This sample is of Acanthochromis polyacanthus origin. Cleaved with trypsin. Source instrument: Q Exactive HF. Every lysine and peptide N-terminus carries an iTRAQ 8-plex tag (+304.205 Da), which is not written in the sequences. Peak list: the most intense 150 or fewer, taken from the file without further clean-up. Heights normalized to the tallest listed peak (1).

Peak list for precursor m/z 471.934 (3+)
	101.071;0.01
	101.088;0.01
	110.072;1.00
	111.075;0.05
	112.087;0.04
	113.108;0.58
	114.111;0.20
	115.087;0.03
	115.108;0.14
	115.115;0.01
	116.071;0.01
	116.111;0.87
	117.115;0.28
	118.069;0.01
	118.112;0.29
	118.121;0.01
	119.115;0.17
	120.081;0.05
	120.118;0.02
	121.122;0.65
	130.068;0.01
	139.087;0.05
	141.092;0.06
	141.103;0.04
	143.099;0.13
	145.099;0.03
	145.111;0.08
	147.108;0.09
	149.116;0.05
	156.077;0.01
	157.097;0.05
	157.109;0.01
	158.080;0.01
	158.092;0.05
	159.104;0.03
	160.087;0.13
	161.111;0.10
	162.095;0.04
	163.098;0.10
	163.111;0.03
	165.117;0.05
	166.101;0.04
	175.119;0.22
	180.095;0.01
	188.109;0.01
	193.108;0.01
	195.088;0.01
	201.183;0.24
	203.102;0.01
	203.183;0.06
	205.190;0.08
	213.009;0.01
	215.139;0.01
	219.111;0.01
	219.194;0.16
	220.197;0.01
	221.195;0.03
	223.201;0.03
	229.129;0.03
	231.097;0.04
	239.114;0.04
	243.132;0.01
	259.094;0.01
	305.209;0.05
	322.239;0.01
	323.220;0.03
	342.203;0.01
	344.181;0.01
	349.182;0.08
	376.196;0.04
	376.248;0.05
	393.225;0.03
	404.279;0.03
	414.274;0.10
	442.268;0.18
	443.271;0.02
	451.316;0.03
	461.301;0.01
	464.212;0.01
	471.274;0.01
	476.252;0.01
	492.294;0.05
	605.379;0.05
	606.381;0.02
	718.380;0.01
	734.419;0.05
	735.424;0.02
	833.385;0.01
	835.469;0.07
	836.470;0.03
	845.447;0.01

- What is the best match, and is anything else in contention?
  HHTEIVFAR, 99%

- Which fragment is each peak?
  110.07 imm H | 116.11 tag reporter | 121.12 tag reporter | 113.11 tag reporter | 118.11 tag reporter | 117.12 tag reporter | 175.12 y1 | 114.11 tag reporter | 442.27 b1 | 119.12 tag reporter | 115.11 tag reporter | 414.27 a1 | 835.47 y7 | 492.29 y4 | 111.08 imm H isotope | 605.38 y5 | 734.42 y6 | 158.09 y1-NH3 | 112.09 imm R-NH3 | 376.20 y3-NH3 | 231.10 internal TE | 239.11 internal HT | 229.13 y2-NH3 | 836.47 y7 isotope | 393.23 y3 | 735.42 y6 isotope | 443.27 b1 isotope | 120.12 tag reporter | 606.38 y5 isotope | 118.12 tag reporter | 157.11 y1-H2O | 215.14 internal EI-CO | 344.18 internal TEI | 342.20 internal EIV | 243.13 internal EI | 203.10 internal TE-CO | 115.12 tag reporter | 219.11 internal FA

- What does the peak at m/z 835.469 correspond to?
  m/z 835.469 = y7; the last 7 residues (TEIVFAR), charge 1+.

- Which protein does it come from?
  Sodium/potassium-transporting ATPase subunit alpha (A0A3Q1F6B1), residues 684 to 692; the same sequence is also encoded elsewhere (other genes: 3).